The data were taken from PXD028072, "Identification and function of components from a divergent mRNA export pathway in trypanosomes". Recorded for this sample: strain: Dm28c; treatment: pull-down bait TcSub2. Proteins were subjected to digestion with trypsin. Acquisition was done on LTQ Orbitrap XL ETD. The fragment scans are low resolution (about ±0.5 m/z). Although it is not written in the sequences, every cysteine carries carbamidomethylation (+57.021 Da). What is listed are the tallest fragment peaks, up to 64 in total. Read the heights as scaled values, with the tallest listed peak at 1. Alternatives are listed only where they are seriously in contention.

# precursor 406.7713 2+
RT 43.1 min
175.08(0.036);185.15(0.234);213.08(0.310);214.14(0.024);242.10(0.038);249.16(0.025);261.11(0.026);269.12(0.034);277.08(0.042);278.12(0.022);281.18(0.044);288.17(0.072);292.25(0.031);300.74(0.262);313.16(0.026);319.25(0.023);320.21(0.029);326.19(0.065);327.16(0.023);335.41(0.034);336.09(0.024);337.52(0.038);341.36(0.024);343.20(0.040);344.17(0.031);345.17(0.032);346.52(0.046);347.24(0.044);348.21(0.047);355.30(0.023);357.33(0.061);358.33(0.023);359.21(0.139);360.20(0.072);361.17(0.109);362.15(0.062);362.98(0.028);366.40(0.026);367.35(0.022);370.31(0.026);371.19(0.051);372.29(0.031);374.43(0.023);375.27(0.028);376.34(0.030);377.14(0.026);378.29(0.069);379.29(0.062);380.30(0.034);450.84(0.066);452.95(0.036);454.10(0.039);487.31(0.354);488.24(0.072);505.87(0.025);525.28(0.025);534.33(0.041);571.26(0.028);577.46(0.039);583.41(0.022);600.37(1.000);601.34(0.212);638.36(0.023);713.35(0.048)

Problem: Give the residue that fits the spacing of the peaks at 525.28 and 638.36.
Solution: The peaks are 113.08 apart, matching leucine or isoleucine (L/I) with residue mass 113.08.

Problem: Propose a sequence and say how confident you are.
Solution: {"VLIQALR": "high, 99%"}

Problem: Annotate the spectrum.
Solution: y5 = 600.37, y4 = 487.31, b2 = 213.08, y5 2+ = 300.74, a2 = 185.15, y5 isotope = 601.34, y3 = 359.21, y2 = 288.17, y4 isotope = 488.24, b3 = 326.19, y6 = 713.35, y1 = 175.08, b5 = 525.28, b6 = 638.36

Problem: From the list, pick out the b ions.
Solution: b2, b3, b5 and b6.

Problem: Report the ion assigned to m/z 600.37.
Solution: The ion observed at m/z 600.37 is y5. It represents the last 5 residues (IQALR), charge 1+.

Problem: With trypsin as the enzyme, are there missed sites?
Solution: The peptide contains none.

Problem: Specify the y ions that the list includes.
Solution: y1, y2, y3, y4, y5 and y6.